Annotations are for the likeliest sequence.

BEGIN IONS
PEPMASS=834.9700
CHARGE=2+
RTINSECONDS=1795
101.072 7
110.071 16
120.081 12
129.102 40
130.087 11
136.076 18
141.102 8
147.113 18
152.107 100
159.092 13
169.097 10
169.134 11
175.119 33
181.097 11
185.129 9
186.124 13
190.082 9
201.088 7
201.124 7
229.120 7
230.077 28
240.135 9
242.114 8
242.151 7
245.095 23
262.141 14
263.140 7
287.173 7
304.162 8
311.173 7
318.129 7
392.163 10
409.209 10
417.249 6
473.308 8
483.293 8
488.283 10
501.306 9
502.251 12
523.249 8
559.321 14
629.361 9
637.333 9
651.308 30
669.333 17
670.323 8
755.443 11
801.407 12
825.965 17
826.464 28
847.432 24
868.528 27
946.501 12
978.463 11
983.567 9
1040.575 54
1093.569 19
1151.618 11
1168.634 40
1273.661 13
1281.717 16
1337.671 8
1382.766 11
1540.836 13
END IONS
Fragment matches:
y1 175.119
y2 304.162
y3 417.249
y4 488.283
y5 559.321
y6 755.443
y7 868.528
y9 1040.575
y10 1168.634
y11 1281.717
y12 1382.766
y14 1540.836
b2 186.124
b3 287.173
b5 501.306
b6 629.361
b8 801.407
y10-17 1151.618
b2-17 169.097
b5-18 483.293
a5 473.308
p-18^2 825.965
p-17^2 826.464
imm. Q 101.072
Assignment: KGTTLQGDLK(+68.03)AAIER, probability 0.99
Explained intensity: 39% | Backbone bonds with an ion: 13 of 14 | Protein: Superoxide dismutase [Mn] (sodA, P66828) | Protein positions: 91-105 | Species: Escherichia coli | Measured neutral mass: 1667.925 Da

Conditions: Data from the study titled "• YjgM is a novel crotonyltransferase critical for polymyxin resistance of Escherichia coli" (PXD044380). Material from Escherichia coli was analysed. Conditions of this sample: material: whole-cell protein; genotype: wild type; extract: crotonyl-lysine peptide enrichment. Proteins were digested with trypsin. Tandem mass spectra were obtained on Q Exactive by means of HCD fragmentation.